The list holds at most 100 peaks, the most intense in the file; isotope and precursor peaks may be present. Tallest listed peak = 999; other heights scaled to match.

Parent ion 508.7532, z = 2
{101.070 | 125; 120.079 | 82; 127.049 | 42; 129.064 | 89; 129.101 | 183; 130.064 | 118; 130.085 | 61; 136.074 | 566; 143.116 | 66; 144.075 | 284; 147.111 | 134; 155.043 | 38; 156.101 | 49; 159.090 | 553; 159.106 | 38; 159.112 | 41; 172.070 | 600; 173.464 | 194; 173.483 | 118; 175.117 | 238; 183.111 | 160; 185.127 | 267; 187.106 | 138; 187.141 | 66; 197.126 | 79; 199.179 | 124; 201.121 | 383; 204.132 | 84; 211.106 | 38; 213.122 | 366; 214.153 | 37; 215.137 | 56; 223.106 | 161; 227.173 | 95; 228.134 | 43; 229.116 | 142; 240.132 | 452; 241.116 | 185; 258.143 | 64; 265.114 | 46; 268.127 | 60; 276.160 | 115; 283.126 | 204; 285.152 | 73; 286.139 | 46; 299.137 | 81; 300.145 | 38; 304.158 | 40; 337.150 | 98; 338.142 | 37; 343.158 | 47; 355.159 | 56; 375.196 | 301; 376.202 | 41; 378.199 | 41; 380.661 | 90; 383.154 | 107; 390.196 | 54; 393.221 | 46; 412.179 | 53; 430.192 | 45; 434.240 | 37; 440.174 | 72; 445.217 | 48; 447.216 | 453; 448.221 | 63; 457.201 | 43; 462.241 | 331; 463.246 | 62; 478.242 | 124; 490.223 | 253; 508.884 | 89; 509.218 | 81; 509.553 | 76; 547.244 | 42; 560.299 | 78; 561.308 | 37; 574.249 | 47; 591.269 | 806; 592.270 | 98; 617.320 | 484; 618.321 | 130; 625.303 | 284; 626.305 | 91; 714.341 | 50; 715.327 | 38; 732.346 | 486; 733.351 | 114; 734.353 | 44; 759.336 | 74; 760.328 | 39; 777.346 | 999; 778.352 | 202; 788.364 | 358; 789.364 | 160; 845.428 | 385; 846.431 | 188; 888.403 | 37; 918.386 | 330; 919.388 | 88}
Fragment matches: {"147.111": "y1 +K", "390.196": "y3 +NE", "447.216": "y4 +G", "560.299": "y5 +L", "617.320": "y6 +G", "732.346": "y7 +D", "845.428": "y8 +L", "172.070": "b1 +(+43.01)-Q", "285.152": "b2 +L", "457.201": "b4 +DG", "129.101": "y1-H2O", "130.085": "y1-NH3", "258.143": "y2-H2O", "430.192": "y4-NH3", "714.341": "y7-H2O", "715.327": "y7-NH3", "268.127": "b2-NH3", "383.154": "b3-NH3", "440.174": "b4-NH3", "144.075": "a1", "228.134": "internal GLG", "286.139": "internal LDG", "343.158": "internal DGLG", "101.070": "imm Q", "448.221": "y4 isotope", "561.308": "y5 isotope", "618.321": "y6 isotope", "733.351": "y7 isotope", "734.353": "y7 2nd isotope", "846.431": "y8 isotope"}
Peptide candidates:
1) (+43.01)-QLDGLGNEK	moderate
Neutral mass: 1015.492 Da

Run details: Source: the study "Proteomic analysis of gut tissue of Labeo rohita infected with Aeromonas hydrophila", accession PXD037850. Biological source: Labeo rohita. Sample details: material: intestine tissue; treatment: vehicle (PBS injection); time: 48 hours post infection. The proteins had been digested by trypsin. Which instrument and fragmentation? Orbitrap Fusion and HCD.